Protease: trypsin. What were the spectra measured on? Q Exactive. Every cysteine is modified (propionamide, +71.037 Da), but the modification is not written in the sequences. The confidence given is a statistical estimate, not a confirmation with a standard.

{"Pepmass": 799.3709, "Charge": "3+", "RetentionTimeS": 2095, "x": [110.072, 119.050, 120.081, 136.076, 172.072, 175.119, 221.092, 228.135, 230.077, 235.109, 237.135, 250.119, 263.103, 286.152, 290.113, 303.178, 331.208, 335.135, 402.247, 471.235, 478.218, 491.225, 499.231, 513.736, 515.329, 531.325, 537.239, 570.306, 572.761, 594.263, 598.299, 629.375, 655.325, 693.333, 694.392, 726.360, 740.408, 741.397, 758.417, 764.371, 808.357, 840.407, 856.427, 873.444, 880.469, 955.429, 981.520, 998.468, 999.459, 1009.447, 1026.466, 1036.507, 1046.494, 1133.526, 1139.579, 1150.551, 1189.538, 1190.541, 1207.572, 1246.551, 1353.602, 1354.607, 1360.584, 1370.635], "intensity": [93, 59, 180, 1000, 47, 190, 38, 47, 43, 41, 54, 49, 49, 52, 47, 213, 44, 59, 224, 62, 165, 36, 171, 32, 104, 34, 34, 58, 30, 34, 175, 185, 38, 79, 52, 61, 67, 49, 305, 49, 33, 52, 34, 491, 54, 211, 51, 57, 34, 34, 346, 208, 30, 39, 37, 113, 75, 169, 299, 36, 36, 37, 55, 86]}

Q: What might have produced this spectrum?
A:
1) FDVHVGANDAYGNYDENLVQR (near certain)

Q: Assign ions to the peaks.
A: {"110.072": "imm. H", "120.081": "imm. F", "136.076": "imm. Y", "172.072": "GN internal", "175.119": "y1", "221.092": "YG internal", "228.135": "NL internal", "230.077": "ND internal", "235.109": "a2", "237.135": "VH internal", "250.119": "b4++", "263.103": "b2", "286.152": "y2-NH3", "303.178": "y2", "335.135": "YGN internal", "402.247": "y3", "471.235": "a4", "478.218": "b9++", "499.231": "b4", "513.736": "b10++", "515.329": "y4", "570.306": "a5", "598.299": "b5", "629.375": "y5", "655.325": "b6", "726.360": "b7", "740.408": "y6-H2O", "741.397": "y6-NH3", "758.417": "y6", "840.407": "b8", "873.444": "y7", "955.429": "b9", "998.468": "a10", "1009.447": "b10-NH3", "1026.466": "b10", "1036.507": "y8", "1133.526": "y9-NH3", "1150.551": "y9", "1189.538": "b11", "1190.541": "y10-NH3", "1207.572": "y10", "1246.551": "b12", "1353.602": "y11-NH3", "1354.607": "y11-NH3 M+1", "1360.584": "b13", "1370.635": "y11"}